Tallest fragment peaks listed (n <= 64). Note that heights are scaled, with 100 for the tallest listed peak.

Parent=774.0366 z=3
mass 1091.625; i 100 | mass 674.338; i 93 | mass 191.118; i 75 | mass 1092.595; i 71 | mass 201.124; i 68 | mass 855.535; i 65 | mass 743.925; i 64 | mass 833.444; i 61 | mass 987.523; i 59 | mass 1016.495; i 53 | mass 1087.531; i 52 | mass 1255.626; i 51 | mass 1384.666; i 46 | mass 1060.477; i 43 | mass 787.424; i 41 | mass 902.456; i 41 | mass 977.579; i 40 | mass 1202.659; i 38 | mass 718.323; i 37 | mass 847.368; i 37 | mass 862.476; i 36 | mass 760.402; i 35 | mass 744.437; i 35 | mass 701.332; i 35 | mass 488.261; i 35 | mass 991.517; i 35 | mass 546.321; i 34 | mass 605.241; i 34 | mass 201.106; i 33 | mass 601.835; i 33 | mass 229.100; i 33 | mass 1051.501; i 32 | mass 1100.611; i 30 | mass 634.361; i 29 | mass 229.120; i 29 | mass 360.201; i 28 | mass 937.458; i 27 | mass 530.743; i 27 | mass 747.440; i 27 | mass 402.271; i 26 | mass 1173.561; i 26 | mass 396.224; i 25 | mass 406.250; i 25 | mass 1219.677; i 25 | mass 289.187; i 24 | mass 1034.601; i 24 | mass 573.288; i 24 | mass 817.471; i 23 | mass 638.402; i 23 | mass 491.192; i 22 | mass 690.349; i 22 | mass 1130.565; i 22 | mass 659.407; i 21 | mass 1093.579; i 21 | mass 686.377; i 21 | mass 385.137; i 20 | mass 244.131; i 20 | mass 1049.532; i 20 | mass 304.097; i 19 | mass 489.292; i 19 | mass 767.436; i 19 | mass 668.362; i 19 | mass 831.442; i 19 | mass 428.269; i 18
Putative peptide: AFPMFDNIEYTEDIEVMKK
Probability correct: 0.99
Chemical formula: C105H158N22O33S2
Monoisotopic mass: 2319.0803 Da
Matched intensity: 18%
Bonds covered: 9 of 18
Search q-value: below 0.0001
Protein: Probable malate:quinone oxidoreductase 2 (mqo2, P65424)
Taxon: Staphylococcus aureus
Residues whose order the peaks leave open: A1-F2, P3-M4, F5-I8, Y10-T11, E15-V16, M17-K19
Peak identities:
a2	191.118
y10	1255.626
y11	1384.666
y7	862.476
y17 3+	701.332
y8	991.517
y17 2+	1051.501
y5	634.361
y15 2+	937.458
y6	747.440
y3	406.250
Looks chimeric with: DIDKTIFPGIQGGPLEHVIAAK, charge 3, m/z 773.77; its peaks: b2 229.120, y3 289.187, y4 402.271, b5 573.288, y6 638.402, b6 686.377, b7 833.444, y9 977.579, b9 987.523, y10 1034.601, y11 1091.625, y12 1219.677

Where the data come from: The sample under study is from Staphylococcus aureus. Recorded for this sample: material: cytoplasmic proteins; method: label-free nanoLC-MS/MS. The protease here was trypsin.